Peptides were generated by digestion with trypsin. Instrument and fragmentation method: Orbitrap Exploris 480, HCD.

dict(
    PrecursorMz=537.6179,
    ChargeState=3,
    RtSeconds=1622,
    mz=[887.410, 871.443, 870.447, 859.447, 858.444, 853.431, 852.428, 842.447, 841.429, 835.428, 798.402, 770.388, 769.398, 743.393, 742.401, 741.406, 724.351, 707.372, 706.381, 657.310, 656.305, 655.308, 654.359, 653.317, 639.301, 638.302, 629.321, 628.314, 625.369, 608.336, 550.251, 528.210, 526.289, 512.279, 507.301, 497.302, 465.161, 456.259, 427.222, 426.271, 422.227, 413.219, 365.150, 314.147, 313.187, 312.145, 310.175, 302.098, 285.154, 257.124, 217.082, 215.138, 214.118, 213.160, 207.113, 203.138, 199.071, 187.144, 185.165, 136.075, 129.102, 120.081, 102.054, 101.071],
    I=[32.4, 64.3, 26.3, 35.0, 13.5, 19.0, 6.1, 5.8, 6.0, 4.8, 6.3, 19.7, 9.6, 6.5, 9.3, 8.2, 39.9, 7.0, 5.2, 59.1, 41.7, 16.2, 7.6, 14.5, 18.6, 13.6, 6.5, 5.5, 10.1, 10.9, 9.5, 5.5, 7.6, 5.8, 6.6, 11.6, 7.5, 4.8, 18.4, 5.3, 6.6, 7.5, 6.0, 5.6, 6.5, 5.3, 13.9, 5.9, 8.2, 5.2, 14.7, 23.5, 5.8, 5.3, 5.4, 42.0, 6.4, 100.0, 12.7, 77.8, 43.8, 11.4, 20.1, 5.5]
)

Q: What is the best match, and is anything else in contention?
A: IVVNAAGVYADDIYK 0.99

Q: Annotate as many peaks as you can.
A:
y1-H2O	129.102
immonium Y	136.075
a2	185.165
b2	213.160
internal NAA	257.124
internal VNA	285.154
internal ADD	302.098
y2	310.175
internal VVN	313.187
internal NAAG	314.147
b4	426.271
internal YADD	465.161
b5	497.302
b7-NH3	608.336
b7	625.369
y5	653.317
y6	724.351
y7	887.410

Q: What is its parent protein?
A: FAD/NAD(P)-binding oxidoreductase (CPZ25_007855, A0A4P9C7A4), residues 195 to 209.